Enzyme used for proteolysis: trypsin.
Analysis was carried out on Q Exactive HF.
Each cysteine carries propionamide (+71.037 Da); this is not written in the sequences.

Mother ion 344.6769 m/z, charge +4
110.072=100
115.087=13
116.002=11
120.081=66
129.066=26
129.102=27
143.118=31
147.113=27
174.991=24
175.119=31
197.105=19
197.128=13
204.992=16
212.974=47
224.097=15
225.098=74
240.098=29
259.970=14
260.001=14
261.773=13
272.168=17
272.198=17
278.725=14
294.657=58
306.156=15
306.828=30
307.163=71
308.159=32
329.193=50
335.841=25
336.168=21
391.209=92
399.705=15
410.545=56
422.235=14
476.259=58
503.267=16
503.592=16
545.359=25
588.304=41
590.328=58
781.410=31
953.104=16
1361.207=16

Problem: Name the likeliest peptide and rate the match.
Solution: EQLSHPAHFGPR
Confidence: very high, 99%
Could also be: none close

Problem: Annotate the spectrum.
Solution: 175.119 y1+ | 272.168 y2+ | 329.193 y3+ | 476.259 y4+ | 307.163 y5++ | 781.410 y7+ | 391.209 y7++ | 306.828 y8+++ | 335.841 y9+++ | 240.098 b2-H2O+ | 197.105 int(SH-CO) | 225.098 int(SH) | 306.156 int(HPA) | 110.072 Imm-H | 120.081 Imm-F